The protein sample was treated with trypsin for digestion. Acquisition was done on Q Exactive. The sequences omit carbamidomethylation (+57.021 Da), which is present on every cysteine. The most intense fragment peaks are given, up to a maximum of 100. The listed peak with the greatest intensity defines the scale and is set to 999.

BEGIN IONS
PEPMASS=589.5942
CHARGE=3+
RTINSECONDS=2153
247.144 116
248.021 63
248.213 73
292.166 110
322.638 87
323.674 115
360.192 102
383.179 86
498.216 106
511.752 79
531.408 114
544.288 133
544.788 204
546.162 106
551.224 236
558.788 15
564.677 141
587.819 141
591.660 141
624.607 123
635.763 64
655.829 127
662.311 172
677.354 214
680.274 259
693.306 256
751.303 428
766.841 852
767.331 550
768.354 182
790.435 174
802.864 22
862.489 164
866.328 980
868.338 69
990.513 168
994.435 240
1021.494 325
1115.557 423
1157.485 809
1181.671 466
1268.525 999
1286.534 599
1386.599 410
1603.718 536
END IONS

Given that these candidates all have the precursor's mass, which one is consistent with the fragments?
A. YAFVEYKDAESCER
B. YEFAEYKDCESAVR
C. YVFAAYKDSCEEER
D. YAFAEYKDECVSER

A, YAFVEYKDAESCER. Matching b and y ions: 10 for A, 1 for B, 2 for C and 3 for D.

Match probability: 0.99
Explained peaks: y4 = 551.224, y5 = 680.274, y6 = 751.303, y7 = 866.328, y8 = 994.435, y9 = 1157.485, y10 = 1286.534, y11++ = 693.306, y12++ = 766.841, y13 = 1603.718, y10-H2O = 1268.525, FV internal = 247.144, YK internal = 292.166